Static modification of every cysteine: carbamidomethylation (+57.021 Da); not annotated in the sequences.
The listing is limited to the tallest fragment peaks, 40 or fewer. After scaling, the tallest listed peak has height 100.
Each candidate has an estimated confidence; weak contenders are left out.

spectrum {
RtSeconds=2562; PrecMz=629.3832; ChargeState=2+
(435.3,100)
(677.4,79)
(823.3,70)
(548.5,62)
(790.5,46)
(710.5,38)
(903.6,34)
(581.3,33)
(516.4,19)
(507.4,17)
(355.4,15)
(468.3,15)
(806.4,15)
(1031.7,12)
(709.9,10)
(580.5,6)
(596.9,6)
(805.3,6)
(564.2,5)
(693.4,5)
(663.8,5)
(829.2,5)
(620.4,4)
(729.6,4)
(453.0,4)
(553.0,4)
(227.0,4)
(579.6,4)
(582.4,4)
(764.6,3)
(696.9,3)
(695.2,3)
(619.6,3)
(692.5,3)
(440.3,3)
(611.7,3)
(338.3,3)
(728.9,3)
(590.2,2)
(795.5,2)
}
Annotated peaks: 355.4 b3 | 435.3 y3 | 440.3 a4 | 468.3 b4 | 507.4 y8-H2O^2+ | 516.4 y8^2+ | 548.5 y4 | 581.3 b5 | 582.4 b5 13C | 620.4 p-H2O^2+ | 677.4 y5 | 692.5 b6-H2O | 693.4 b6-NH3 | 710.5 b6 | 790.5 y6 | 795.5 a7 | 806.4 b7-NH3 | 823.3 b7 | 903.6 y7 | 1031.7 y8
Suggested sequence: ILQLLEIPYR
Confidence in the match: 0.99
Formula: C60H100N14O15
Theoretical neutral mass: 1256.7493 Da
Mass error: +2.1 ppm
Share of listed intensity explained: 87%
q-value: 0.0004
Precursor neutral mass: 1256.752 Da

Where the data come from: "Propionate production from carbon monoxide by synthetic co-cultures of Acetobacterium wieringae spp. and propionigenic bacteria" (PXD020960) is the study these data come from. Species listed for the study: Acetobacterium wieringae and Anaerotignum neopropionicum DSM 3847. Sample details: strain: Acetobacterium wieringae strain JM + Anaerotignum neopropionicum DSM 3847; material: cell pellet; treatment: carbon monoxide with 20 mM acetate; medium: basal medium with 1 mM formate, 0.1 g/L yeast extract, 20 mM acetate, CO/N2/CO2 (50:30:20) headspace; time: day 4; extract: SDS lysate, in-gel trypsin digest; fraction: gel slice 2. The proteins had been digested by trypsin. Fragmentation was carried out by CID, with LTQ Orbitrap as the instrument. Fragment m/z values are accurate only to about 0.5.